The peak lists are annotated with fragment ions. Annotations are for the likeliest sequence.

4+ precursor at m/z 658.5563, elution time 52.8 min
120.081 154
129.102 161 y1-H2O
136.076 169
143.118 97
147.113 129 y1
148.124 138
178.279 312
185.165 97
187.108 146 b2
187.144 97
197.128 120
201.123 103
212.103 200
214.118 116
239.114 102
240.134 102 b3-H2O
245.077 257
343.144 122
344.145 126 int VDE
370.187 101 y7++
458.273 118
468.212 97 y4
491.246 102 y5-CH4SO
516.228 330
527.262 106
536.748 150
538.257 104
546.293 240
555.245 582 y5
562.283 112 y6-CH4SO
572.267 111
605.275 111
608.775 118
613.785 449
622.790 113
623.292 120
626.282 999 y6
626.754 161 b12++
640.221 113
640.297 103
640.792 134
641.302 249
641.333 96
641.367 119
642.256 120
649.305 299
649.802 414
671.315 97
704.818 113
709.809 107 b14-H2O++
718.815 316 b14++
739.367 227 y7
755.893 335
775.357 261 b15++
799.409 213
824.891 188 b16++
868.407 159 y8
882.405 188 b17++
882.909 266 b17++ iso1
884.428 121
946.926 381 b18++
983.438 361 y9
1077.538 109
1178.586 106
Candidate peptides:
1. VSAGEDDTSKDM(+15.99)LALVDELASM(+15.99)SSK	fairly high
Molecular formula: C106H179N27O46S2
Theoretical neutral mass: 2630.1939 Da
Share of listed intensity explained: 43%
Backbone bonds with an ion: 11 of 24
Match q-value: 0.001
Organism: Bacillus subtilis
Observed mass: 2630.196 Da
Order not shown by the fragments: V1-S2, A3-M12, L13-A14, M22-S24

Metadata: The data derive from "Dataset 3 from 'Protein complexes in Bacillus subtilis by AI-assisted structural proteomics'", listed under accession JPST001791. The origin of the sample is Bacillus subtilis subsp. subtilis str. 168. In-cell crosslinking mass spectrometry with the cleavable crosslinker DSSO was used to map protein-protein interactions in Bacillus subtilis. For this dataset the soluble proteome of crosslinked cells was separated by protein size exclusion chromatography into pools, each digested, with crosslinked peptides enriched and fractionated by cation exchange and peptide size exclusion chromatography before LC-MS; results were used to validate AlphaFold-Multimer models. Cells crosslinked in suspension with DSSO, lysed; soluble proteome fractionated by protein SEC into pools; tryptic digestion; crosslinked peptides enriched by SCX and separated by peptide SEC; Orbitrap Fusion Lumos or Q Exactive HF LC-MS/MS. Experimental condition: strain: 168; material: cells, soluble proteome; treatment: in-cell crosslinking with DSSO; extract: crosslinked peptides enriched by cation exchange and size exclusion chromatography. Proteins were digested with trypsin. The data come from Orbitrap Fusion Lumos.